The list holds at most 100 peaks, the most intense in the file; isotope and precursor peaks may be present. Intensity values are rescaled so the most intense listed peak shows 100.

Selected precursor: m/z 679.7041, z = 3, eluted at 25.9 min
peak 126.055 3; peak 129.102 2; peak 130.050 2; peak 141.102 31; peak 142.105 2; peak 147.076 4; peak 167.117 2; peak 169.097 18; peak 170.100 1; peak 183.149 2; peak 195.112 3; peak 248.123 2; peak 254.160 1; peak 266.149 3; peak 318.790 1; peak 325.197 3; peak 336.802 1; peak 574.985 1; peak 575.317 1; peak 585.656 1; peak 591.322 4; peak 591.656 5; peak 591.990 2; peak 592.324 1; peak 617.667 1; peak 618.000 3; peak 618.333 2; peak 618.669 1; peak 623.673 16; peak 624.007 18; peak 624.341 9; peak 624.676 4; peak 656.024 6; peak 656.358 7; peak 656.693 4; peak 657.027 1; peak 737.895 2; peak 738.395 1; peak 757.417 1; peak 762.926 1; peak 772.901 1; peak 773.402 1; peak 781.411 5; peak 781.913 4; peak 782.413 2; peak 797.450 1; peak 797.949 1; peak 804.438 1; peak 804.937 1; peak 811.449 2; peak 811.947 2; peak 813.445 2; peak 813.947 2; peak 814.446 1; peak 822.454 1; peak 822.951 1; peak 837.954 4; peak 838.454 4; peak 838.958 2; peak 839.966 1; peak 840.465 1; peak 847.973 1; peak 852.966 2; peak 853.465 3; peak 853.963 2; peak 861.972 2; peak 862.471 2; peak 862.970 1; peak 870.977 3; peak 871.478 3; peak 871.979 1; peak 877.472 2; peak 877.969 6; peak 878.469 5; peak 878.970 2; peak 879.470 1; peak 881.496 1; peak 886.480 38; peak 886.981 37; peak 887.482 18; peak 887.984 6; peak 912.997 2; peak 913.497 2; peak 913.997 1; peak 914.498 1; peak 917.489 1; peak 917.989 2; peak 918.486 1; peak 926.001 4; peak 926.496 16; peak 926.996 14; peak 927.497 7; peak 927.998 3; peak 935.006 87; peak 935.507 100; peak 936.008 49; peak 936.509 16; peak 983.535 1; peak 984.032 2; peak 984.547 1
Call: APPPISGGGYRARPAKAAATQ
ID confidence: 0.99
Mods: none; Molecular formula: C89H145N29O26; Monoisotopic mass: 2036.0916 Da; Error: -0.5 ppm; Bonds covered: 10 of 20; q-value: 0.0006; Measured neutral mass: 2036.090 Da
Labelled peaks: [(935.507, "y19^2 iso1"), (935.006, "y19^2"), (936.008, "y19^2 iso2"), (886.480, "y18^2"), (886.981, "y18^2 iso1"), (141.102, "a2"), (169.097, "b2"), (887.482, "y18^2 iso2"), (624.007, "y19^3 iso1"), (936.509, "y19^2 iso3"), (623.673, "y19^3"), (926.496, "y19-17^2"), (926.996, "y19-17^2 iso1"), (624.341, "y19^3 iso2"), (927.497, "y19-17^2 iso2"), (656.358, "y20^3 iso1"), (656.024, "y20^3"), (887.984, "y18^2 iso3"), (877.969, "y18-17^2"), (878.469, "y18-17^2 iso1"), (591.656, "y18^3 iso1"), (781.411, "y16^2"), (837.954, "y17^2"), (781.913, "y16^2 iso1"), (147.076, "y1"), (591.322, "y18^3"), (656.693, "y20^3 iso2"), (926.001, "y19-18^2"), (624.676, "y19^3 iso3"), (838.454, "y17^2 iso1"), (195.112, "int PP"), (927.998, "y19-17^2 iso3"), (325.197, "int ARP"), (266.149, "b3"), (878.970, "y18-17^2 iso2"), (248.123, "y2"), (130.050, "y1-17"), (591.990, "y18^3 iso2"), (877.472, "y18-18^2"), (142.105, "a2 iso1"), (984.032, "y20^2 iso1"), (737.895, "y15^2"), (838.958, "y17^2 iso2"), (782.413, "y16^2 iso2"), (167.117, "int PP-28"), (772.901, "y16-17^2"), (757.417, "y8"), (984.547, "y10"), (170.100, "b2 iso1"), (738.395, "y15^2 iso1"), (657.027, "y20^3 iso3"), (254.160, "int RP"), (983.535, "y20^2"), (879.470, "y18-17^2 iso3"), (773.402, "y16-17^2 iso1"), (592.324, "y18^3 iso3")]

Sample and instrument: Material from Homo sapiens was analysed. The sample: material: tumor tissue; clinical group: clear cell renal cell carcinoma; extract: HLA class II peptides (Tü39 and L243 immunoprecipitation). Undigested sample; no protease applied. Fragmentation by HCD; spectra measured on LTQ Orbitrap.